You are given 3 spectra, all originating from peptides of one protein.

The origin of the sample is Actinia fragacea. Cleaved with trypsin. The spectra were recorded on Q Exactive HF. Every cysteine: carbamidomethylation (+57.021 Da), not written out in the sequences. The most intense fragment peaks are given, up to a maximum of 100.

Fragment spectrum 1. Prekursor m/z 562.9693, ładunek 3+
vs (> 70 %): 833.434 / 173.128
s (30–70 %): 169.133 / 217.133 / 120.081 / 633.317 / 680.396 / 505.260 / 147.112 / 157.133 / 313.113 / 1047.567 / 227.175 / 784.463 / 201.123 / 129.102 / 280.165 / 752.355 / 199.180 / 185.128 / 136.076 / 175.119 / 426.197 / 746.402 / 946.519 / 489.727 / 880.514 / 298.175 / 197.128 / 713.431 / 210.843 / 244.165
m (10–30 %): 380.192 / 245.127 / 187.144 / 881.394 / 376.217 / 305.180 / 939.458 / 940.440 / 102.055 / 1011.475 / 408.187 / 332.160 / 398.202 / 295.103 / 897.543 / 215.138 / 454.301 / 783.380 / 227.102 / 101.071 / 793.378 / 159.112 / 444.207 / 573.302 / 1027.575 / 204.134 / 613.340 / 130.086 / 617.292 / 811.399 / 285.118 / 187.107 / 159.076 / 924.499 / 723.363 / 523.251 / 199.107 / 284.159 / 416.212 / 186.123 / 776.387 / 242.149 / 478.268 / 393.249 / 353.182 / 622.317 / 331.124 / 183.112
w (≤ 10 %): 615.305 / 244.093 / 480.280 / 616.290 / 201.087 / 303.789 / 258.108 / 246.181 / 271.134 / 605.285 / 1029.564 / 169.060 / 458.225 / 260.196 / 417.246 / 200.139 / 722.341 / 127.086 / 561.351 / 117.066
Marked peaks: 101.071 = imm(Q) | 102.055 = a1 | 129.102 = y1-H2O | 130.086 = y1-NH3 | 147.112 = y1 | 159.076 = a2 | 169.060 = b2-H2O | 186.123 = y2-H2O | 187.107 = y2-NH3 | 204.134 = y2 | 244.093 = b3 | 280.165 = internal-SIP-H2O | 298.175 = internal-SIP | 305.180 = y3 | 313.113 = b4-H2O | 331.124 = b4 | 376.217 = y4 | 416.212 = a5 | 426.197 = b5-H2O | 444.207 = b5 | 458.225 = internal-SLQE | 505.260 = y5 | 523.251 = b6-H2O | 613.340 = y12-H2O 2+ | 615.305 = y6-H2O | 616.290 = y6-NH3 | 622.317 = b7-H2O | 633.317 = y6 | 723.363 = b8-H2O | 746.402 = y7 | 833.434 = y8 | 946.519 = y9 | 1029.564 = y10-H2O | 1047.567 = y10
Proposed peptides:
- EGGSIPVTLSLQEATGK (very high, 99%)

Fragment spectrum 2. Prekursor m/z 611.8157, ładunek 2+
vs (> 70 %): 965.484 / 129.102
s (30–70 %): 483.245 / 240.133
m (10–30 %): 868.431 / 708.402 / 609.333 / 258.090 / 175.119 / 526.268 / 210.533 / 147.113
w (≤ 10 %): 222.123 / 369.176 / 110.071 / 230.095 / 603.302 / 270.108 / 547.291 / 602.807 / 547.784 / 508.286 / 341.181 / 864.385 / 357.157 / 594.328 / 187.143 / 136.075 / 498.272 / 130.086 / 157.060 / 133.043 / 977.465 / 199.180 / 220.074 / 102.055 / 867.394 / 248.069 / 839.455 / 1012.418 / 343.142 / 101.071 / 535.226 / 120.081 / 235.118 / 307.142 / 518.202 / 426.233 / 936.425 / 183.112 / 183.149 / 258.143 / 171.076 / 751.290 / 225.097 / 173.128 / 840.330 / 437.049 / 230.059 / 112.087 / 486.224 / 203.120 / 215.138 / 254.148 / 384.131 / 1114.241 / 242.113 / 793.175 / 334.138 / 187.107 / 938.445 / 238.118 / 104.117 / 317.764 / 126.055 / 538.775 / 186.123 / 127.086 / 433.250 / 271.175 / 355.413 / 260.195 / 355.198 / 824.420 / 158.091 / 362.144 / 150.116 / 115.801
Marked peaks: 102.055 = a1 | 112.087 = imm(R-NH3) | 133.043 = imm(C(cam)) | 136.075 = imm(Y) | 158.091 = y1-NH3 | 175.119 = y1 | 230.095 = internal-PC-CO | 240.133 = b2-H2O | 258.090 = internal-PC | 258.143 = b2 | 271.175 = y2-NH3 | 355.198 = b3 | 357.157 = internal-PCV | 483.245 = y8 2+ | 508.286 = y4 | 538.775 = y9-NH3 2+ | 547.291 = y9 2+ | 602.807 = p-H2O 2+ | 603.302 = p-NH3 2+ | 609.333 = y5 | 708.402 = y6 | 868.431 = y7 | 965.484 = y8
Proposed peptides:
- EKPCVTYGLR (very high, 99%)

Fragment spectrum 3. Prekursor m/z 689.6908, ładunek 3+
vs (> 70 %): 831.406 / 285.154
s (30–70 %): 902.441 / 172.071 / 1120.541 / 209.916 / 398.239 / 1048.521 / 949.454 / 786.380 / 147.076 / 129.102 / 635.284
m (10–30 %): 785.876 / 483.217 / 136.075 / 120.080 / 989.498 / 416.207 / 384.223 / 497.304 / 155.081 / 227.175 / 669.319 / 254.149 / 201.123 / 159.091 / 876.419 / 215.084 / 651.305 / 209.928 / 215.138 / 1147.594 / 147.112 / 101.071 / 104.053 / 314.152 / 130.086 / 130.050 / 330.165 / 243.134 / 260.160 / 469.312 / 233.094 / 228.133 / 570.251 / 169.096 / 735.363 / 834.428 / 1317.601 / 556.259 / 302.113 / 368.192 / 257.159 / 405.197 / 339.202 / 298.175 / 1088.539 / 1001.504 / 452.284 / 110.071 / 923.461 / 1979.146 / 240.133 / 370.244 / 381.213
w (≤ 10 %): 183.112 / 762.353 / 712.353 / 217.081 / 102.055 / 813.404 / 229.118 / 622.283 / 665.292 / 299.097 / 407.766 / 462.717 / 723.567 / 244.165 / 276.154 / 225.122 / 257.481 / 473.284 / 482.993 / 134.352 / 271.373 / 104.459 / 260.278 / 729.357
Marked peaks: 102.055 = imm(E) | 129.102 = y1-H2O | 130.086 = y1-NH3 | 147.112 = y1 | 172.071 = b2 | 254.149 = internal-VPG | 257.159 = a3 | 276.154 = y2 | 285.154 = b3 | 298.175 = internal-PVT | 330.165 = internal-VTE | 368.192 = internal-PGVN | 370.244 = a4 | 381.213 = b4-NH3 | 398.239 = b4 | 405.197 = y3 | 416.207 = y7 2+ | 469.312 = a5 | 483.217 = internal-PGVND | 497.304 = b5 | 556.259 = internal-PVTEE | 570.251 = internal-PGVNDS | 635.284 = y5 | 785.876 = y15 2+ | 786.380 = y15 2+ iso1 | 813.404 = y7-H2O | 831.406 = y7 | 902.441 = y8 | 1001.504 = y9 | 1088.539 = y10 | 1147.594 = b12-H2O | 1317.601 = y12
Proposed peptides:
- GNILVPGVNDSVAPVTEEEK (very high, 99%)

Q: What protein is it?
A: Cytosolic non-specific dipeptidase-like isoform X1 (LOC116307316, A0A6P8J1E9, Actinia tenebrosa).

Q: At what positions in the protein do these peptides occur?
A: EKPCVTYGLR (204-213), GNILVPGVNDSVAPVTEEEK (257-276), EGGSIPVTLSLQEATGK (416-432).

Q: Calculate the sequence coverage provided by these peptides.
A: The sequence coverage is 47 of 475 residues, equal to 10%.